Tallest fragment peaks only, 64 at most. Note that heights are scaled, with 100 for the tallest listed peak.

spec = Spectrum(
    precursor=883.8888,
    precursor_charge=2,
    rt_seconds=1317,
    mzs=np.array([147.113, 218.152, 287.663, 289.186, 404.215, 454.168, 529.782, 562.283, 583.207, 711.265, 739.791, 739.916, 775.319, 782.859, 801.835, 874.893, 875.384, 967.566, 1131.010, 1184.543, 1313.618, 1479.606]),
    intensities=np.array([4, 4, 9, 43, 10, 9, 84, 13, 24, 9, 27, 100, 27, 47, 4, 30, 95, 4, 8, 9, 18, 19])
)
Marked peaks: 147.113 -> y1 +K, 218.152 -> y2 +A, 289.186 -> y3 +A, 404.215 -> y4 +D, 562.283 -> y6 +SA, 1184.543 -> y11, 1313.618 -> y12 +E, 782.859 -> y14++ +NH, 454.168 -> b4, 583.207 -> b5 +E, 711.265 -> b6 +Q, 739.791 -> b13++, 775.319 -> b14++ +A, 801.835 -> b15-H2O++, 874.893 -> parent-H2O++, 875.384 -> parent-NH3++
Peptide candidates:
1. SDNHEQHTQQSADAAK - high, 99%
PTMs: none
Formula: C69H107N25O30
Precursor mass error: +0.8 ppm
Cleavages seen: 9 of 15
Termini: one end was not made by the enzyme
Residues whose order the peaks leave open: S1-D2, N3-H4, H7-Q10, S11-A12

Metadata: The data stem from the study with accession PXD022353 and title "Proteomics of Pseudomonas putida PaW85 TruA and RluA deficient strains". The sample was obtained from Pseudomonas putida KT2440. The sample: strain: PaW85 (KT2440 isogenic); material: whole cells; genotype: rluA deletion; medium: M9 glucose + casamino acids; time: mid-log phase. Digestion was done with trypsin. The measurements were made on LTQ Orbitrap XL.